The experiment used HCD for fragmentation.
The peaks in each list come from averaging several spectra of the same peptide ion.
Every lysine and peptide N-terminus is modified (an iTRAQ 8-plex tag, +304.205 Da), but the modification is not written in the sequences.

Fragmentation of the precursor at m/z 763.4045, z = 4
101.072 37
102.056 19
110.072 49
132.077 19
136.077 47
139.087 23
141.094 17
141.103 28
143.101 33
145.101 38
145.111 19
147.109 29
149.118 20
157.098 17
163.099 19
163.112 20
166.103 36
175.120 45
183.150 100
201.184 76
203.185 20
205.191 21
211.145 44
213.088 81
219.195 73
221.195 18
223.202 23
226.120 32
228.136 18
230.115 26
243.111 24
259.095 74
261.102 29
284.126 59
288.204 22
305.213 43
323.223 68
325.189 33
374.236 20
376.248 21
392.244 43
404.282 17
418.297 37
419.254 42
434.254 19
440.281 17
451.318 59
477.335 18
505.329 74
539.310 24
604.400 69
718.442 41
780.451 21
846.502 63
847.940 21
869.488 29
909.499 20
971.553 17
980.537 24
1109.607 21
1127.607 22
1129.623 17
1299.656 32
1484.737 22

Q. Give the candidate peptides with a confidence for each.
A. SLVNQPDAVGAPINAGDFAEQINHIR
Confidence in the match: 0.99

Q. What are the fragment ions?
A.
  175.120 y1
  288.204 y2
  539.310 y4
  780.451 y6
  909.499 y7
  980.537 y8
  1127.607 y9
  1299.656 y11
  1484.737 y13
  847.940 y15^2
  392.244 b1
  505.329 b2
  604.400 b3
  718.442 b4
  846.502 b5
  1129.623 b8
  1109.607 y9-H2O
  477.335 a2
  226.120 int GAP
  228.136 int AVG
  243.111 int NAG
  284.126 int PDA
  325.189 int PIN
  101.072 immonium Q
  102.056 immonium E
  110.072 immonium H
  305.213 tag ion

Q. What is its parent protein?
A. Membrane-bound lytic murein transglycosylase A (mltA, P0A935), residues 42 to 67.

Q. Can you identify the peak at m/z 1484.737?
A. m/z 1484.737 corresponds to y13, i.e. the last 13 residues (NAGDFAEQINHIR), charge 1+.